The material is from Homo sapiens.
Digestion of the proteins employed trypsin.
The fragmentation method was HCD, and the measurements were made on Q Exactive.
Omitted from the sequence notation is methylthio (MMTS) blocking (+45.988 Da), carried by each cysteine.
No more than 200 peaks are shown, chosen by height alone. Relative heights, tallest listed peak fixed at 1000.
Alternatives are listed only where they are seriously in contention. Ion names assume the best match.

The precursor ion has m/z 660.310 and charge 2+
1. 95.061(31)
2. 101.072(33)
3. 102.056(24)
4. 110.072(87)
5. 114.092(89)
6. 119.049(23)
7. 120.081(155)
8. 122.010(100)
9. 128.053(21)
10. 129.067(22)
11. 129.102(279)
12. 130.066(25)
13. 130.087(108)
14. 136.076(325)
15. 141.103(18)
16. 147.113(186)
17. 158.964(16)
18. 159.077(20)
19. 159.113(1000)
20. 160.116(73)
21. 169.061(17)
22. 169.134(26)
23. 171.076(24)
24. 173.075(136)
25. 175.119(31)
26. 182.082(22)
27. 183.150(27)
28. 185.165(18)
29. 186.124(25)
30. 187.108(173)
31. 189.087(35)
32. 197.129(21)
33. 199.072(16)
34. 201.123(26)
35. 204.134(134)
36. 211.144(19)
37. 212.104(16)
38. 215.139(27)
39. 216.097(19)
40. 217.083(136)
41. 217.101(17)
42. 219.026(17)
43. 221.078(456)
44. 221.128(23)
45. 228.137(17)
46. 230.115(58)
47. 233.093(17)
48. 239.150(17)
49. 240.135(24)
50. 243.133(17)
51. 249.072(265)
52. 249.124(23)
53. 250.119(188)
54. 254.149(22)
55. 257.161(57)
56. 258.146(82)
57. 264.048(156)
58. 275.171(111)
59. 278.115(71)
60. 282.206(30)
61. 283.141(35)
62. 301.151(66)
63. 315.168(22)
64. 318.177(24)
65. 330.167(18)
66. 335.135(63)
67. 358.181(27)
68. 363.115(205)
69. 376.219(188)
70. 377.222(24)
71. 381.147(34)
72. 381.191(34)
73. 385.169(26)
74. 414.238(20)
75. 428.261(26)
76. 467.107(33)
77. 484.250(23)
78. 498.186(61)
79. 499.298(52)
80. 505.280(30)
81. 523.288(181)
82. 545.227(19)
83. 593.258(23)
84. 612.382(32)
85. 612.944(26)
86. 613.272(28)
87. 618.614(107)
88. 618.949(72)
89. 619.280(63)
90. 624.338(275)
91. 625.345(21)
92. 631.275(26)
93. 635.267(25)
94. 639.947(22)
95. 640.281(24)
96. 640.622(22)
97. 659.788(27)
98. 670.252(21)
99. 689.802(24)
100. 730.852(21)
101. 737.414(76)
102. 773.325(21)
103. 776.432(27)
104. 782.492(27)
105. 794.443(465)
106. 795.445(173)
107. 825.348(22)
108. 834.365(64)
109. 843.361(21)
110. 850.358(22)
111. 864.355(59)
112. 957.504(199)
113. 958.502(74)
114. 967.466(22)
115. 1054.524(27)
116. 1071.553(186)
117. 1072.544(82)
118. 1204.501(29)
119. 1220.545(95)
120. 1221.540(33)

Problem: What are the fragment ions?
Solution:
147.113 y1 +K
275.171 y2 +Q
376.219 y3 +T
523.288 y4 +F
624.338 y5 +T
737.414 y6 +L
794.443 y7 +G
957.504 y8 +Y
1071.553 y9 +N
1220.545 y10 +C
249.072 b2 +VC
363.115 b3 +N
129.102 y1-H2O
130.087 y1-NH3
257.161 y2-H2O
258.146 y2-NH3
505.280 y4-H2O
776.432 y7-H2O
1054.524 y9-NH3
221.078 a2
197.129 internal LT-H2O
212.104 internal TQ-H2O
215.139 internal LT
221.128 internal TF-CO
230.115 internal TQ
249.124 internal TF
250.119 internal NY-CO
264.048 internal CN
278.115 internal NY
335.135 internal NYG
101.072 imm. Q
120.081 imm. F
136.076 imm. Y
377.222 y3+i
625.345 y5+i
795.445 y7+i
958.502 y8+i
1221.540 y10+i

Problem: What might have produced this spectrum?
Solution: VCNYGLTFTQK [confident]

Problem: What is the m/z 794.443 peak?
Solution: m/z: 794.443 | Ion: y7 | Description: the last 7 residues (GLTFTQK), charge 1+

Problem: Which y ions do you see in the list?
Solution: y1, y2, y3, y4, y5, y6, y7, y8, y9 and y10.